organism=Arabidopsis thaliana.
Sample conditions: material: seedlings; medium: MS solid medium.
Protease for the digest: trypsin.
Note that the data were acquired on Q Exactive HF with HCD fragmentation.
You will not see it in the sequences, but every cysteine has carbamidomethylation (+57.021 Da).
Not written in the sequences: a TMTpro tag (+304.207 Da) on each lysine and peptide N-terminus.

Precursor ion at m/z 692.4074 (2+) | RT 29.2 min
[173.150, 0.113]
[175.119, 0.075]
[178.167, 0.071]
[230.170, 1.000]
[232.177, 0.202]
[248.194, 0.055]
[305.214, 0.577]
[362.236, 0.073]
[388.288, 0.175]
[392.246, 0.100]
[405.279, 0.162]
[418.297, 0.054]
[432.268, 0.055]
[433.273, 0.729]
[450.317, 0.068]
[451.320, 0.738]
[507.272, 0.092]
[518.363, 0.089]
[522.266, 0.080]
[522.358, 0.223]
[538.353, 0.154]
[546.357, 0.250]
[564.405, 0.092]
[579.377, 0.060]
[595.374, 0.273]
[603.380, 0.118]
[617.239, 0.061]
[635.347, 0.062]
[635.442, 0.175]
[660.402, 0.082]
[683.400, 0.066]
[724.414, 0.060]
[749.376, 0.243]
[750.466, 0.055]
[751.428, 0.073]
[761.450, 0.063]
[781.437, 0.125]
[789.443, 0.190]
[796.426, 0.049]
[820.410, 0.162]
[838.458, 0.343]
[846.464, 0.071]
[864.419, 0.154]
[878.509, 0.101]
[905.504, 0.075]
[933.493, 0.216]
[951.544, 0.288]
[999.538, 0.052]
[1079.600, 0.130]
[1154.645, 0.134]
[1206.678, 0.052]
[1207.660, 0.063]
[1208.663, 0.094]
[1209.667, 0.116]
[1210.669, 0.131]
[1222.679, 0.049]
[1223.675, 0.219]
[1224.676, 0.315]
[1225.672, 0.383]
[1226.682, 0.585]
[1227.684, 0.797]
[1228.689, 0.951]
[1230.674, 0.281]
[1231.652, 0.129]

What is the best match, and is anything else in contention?
QLGGEGSK
Confidence: confident, 99%
Other possibilities: -

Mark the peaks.
mz,ion
451.320,y1
538.353,y2
595.374,y3
724.414,y4
781.437,y5
838.458,y6
951.544,y7
433.273,b1
546.357,b2
603.380,b3
660.402,b4
789.443,b5
846.464,b6
933.493,b7
405.279,a1
518.363,a2
761.450,a5
905.504,a7
683.400,parent-H2O(2+)
305.214,whole tag

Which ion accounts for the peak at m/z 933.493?
m/z 933.493 is labelled b7, which refers to the first 7 residues (QLGGEGS), charge 1+.

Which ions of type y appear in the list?
y1, y2, y3, y4, y5, y6 and y7.

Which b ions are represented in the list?
b1, b2, b3, b4, b5, b6 and b7.

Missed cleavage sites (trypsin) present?
None present.